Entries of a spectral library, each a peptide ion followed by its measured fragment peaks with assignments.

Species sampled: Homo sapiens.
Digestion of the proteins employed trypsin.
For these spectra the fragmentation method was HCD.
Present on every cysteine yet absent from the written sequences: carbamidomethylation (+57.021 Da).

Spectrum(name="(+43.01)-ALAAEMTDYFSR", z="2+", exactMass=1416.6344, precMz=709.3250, mz_values=[120.081,129.102,133.606,143.082,157.098,157.134,160.372,171.114,173.092,175.119,185.129,188.401,200.140,201.087,220.230,228.134,244.140,256.167,272.125,298.814,299.171,370.210,371.930,376.081,392.196,409.220,414.081,432.679,436.834,449.206,554.270,572.283,576.557,581.332,596.105,667.553,687.310,705.437,770.351,775.321,780.885,788.358,809.579,836.573,849.672,896.251,897.701,901.390,916.419,919.400,929.917,931.271,931.536,1026.545,1030.429,1041.176,1048.439,1069.802,1101.468,1119.480,1172.516,1190.515,1251.660,1278.945], intensity_values=[9,17,5,12,11,8,5,5,5,23,19,5,13,5,5,100,46,10,14,5,84,11,5,5,9,11,5,5,5,5,5,83,6,7,5,5,20,5,13,7,5,39,5,5,5,5,5,15,8,51,5,5,8,7,18,5,47,5,20,44,12,33,5,8], ann=["immonium F","","","int AA","","int LA-CO","","","int AE-CO","y1","int LA","","a2","int AE","","b2","y2-H2O","int LAA","int AAE","","b3","b4","","","y3-NH3","y3","","","","","y4-H2O","y4","","","","","y5","","y6-H2O","","","y6","","","","","","y7-H2O","","y7","","","","","y8-H2O","","y8","","y9-H2O","y9","y10-H2O","y10","",""])
Chance of being right: 0.99